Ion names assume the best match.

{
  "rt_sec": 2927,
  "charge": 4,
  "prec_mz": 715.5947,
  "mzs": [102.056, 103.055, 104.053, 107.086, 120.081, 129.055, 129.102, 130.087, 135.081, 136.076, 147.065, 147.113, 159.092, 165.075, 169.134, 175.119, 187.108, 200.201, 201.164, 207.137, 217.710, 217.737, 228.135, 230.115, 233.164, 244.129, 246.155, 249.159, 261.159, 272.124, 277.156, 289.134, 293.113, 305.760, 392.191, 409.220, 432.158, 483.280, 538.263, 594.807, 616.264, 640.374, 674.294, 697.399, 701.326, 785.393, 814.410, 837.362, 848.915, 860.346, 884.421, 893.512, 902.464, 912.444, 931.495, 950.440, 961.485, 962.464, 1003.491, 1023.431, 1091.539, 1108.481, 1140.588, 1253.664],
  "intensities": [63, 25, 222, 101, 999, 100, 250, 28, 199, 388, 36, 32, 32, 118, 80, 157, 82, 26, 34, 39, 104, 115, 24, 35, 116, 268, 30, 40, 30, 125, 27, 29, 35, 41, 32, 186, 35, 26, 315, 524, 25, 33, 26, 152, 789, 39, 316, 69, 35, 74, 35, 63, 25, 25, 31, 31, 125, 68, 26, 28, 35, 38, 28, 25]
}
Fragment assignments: 175.119 y1, 246.155 y2, 409.220 y3, 538.263 y4, 701.326 y5, 814.410 y6, 961.485 y7, 272.124 b2, 432.158 b3, 674.294 b5, 837.362 b6, 1108.481 b9, 884.421 b15++, 392.191 y3-NH3, 1003.491 y17-NH3++, 244.129 a2, 233.164 int. FL-CO, 249.159 int. LY-CO, 261.159 int. FL, 277.156 int. LY, 289.134 int. C[+57.0215]K, 293.113 int. YE, 102.056 immonium E, 104.053 immonium M, 120.081 immonium F, 136.076 immonium Y
Top candidate: [+57.0215]-DVC[+57.0215]KNYAEAKDVFLGMFLYEYAR
Assignment confidence: 0.70
Next best: another sequence or form (prob. 0.30)
Precursor neutral mass: 2858.350 Da

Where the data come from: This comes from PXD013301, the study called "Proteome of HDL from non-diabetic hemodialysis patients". The sample derives from Homo sapiens. The protein sample was treated with trypsin for digestion. Measured on Q Exactive.